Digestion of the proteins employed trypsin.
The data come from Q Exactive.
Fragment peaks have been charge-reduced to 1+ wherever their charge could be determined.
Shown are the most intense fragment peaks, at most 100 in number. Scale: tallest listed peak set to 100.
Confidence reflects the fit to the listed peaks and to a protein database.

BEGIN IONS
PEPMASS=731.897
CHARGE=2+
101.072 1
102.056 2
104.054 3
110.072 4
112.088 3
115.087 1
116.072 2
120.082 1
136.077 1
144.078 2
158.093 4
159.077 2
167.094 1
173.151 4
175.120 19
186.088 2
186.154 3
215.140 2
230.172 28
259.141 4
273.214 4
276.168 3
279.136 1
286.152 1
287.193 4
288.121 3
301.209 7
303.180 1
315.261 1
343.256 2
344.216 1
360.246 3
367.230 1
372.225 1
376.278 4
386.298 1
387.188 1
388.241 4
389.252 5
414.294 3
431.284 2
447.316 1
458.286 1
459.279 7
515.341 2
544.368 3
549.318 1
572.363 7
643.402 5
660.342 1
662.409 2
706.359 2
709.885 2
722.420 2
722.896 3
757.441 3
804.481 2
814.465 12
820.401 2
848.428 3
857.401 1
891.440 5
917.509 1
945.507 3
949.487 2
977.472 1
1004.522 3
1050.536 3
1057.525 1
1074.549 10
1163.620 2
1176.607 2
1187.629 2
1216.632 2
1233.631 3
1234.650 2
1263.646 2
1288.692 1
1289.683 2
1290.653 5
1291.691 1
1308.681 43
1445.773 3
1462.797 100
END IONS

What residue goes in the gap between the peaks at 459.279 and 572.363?
Here the gap is 113.084, a match for leucine or isoleucine (L/I) with its residue mass of 113.084.

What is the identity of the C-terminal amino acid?
R, arginine.

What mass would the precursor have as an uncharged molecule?
1461.779 Da [(m/z − 1.00728) × 2].

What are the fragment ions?
- parent+, 1462.797
- tag ion, 230.172
- y1+, 175.120
- b7+, 814.465
- b9+, 1074.549
- b3+, 459.279
- b4+, 572.363
- y3+, 389.252
- b5+, 643.402
- y8+, 891.440
- b2+, 388.241
- y1-NH3+, 158.093
- y2-NH3+, 259.141
- b1+, 287.193
- y9+, 1004.522
- imm M, 104.054
- imm R-NH3, 112.088
- b8+, 945.507
- parent-H2O++, 722.896
- b6+, 757.441
- y2+, 276.168
- a4+, 544.368
- a2+, 360.246
- a3+, 431.284
- imm E, 102.056
- y6+, 706.359
- y11+, 1176.607
- y7+, 820.401
- b10+, 1187.629
- a8+, 917.509
- b9-NH3+, 1057.525
- b11+, 1288.692
- y3-NH3+, 372.225

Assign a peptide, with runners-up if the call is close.
1. [+229.1629]-GTAIANGMELTR [99%]

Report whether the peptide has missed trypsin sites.
There are none.

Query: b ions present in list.
b1, b2, b3, b4, b5, b6, b7, b8, b9, b10 and b11.